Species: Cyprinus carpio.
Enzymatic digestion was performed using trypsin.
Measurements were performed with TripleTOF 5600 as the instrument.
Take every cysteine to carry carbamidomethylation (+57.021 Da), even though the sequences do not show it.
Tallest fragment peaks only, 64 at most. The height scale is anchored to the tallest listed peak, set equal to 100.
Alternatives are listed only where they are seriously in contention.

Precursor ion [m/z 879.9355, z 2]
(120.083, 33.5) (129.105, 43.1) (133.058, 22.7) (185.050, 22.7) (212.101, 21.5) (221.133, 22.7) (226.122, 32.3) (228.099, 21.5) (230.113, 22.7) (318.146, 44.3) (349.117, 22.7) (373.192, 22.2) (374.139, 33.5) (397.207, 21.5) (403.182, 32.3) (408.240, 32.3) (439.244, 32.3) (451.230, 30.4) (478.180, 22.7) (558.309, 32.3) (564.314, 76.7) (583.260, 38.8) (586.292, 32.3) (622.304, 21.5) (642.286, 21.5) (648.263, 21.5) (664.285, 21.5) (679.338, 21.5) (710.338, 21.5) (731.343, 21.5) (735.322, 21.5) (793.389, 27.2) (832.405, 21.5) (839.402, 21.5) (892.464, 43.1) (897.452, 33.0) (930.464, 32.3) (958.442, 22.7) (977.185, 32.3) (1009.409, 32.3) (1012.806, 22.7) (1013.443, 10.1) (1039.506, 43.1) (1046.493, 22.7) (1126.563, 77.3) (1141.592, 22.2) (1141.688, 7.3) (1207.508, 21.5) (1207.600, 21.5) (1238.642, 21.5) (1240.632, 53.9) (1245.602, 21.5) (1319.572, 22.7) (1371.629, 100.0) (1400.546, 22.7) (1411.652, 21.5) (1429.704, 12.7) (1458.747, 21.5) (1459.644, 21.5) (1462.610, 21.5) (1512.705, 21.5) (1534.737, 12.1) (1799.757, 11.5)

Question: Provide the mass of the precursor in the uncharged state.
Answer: Computed: 1757.856 Da. Method: (m/z − 1.00728) × 2.

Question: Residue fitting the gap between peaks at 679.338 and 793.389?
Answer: The two peaks differ by 114.051; this matches asparagine (N), residue mass 114.043.

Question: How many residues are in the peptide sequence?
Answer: The peptide is 15 residues long.

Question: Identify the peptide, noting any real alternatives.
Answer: AMGIM[Oxidation]ISFVNDIFER
Estimated probability: 0.99

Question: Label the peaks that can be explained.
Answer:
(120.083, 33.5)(immonium F) (129.105, 43.1)(unassigned) (133.058, 22.7)(unassigned) (185.050, 22.7)(unassigned) (212.101, 21.5)(unassigned) (221.133, 22.7)(unassigned) (226.122, 32.3)(unassigned) (228.099, 21.5)(unassigned) (230.113, 22.7)(unassigned) (318.146, 44.3)(unassigned) (349.117, 22.7)(unassigned) (373.192, 22.2)(b4) (374.139, 33.5)(unassigned) (397.207, 21.5)(unassigned) (403.182, 32.3)(unassigned) (408.240, 32.3)(unassigned) (439.244, 32.3)(unassigned) (451.230, 30.4)(y3) (478.180, 22.7)(unassigned) (558.309, 32.3)(unassigned) (564.314, 76.7)(y4) (583.260, 38.8)(unassigned) (586.292, 32.3)(unassigned) (622.304, 21.5)(unassigned) (642.286, 21.5)(unassigned) (648.263, 21.5)(unassigned) (664.285, 21.5)(unassigned) (679.338, 21.5)(y5) (710.338, 21.5)(unassigned) (731.343, 21.5)(unassigned) (735.322, 21.5)(unassigned) (793.389, 27.2)(y6) (832.405, 21.5)(unassigned) (839.402, 21.5)(unassigned) (892.464, 43.1)(y7) (897.452, 33.0)(unassigned) (930.464, 32.3)(unassigned) (958.442, 22.7)(unassigned) (977.185, 32.3)(unassigned) (1009.409, 32.3)(unassigned) (1012.806, 22.7)(unassigned) (1013.443, 10.1)(unassigned) (1039.506, 43.1)(y8) (1046.493, 22.7)(unassigned) (1126.563, 77.3)(y9) (1141.592, 22.2)(unassigned) (1141.688, 7.3)(unassigned) (1207.508, 21.5)(unassigned) (1207.600, 21.5)(unassigned) (1238.642, 21.5)(unassigned) (1240.632, 53.9)(unassigned) (1245.602, 21.5)(unassigned) (1319.572, 22.7)(unassigned) (1371.629, 100.0)(unassigned) (1400.546, 22.7)(unassigned) (1411.652, 21.5)(unassigned) (1429.704, 12.7)(unassigned) (1458.747, 21.5)(unassigned) (1459.644, 21.5)(unassigned) (1462.610, 21.5)(unassigned) (1512.705, 21.5)(unassigned) (1534.737, 12.1)(unassigned) (1799.757, 11.5)(unassigned)

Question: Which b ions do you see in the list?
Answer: b4.

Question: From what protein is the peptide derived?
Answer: Core Histone H2A/H2B/H3 domain-containing protein (A0A8C2GWC9), residues 57 to 71.

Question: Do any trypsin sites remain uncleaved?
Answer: No site was missed.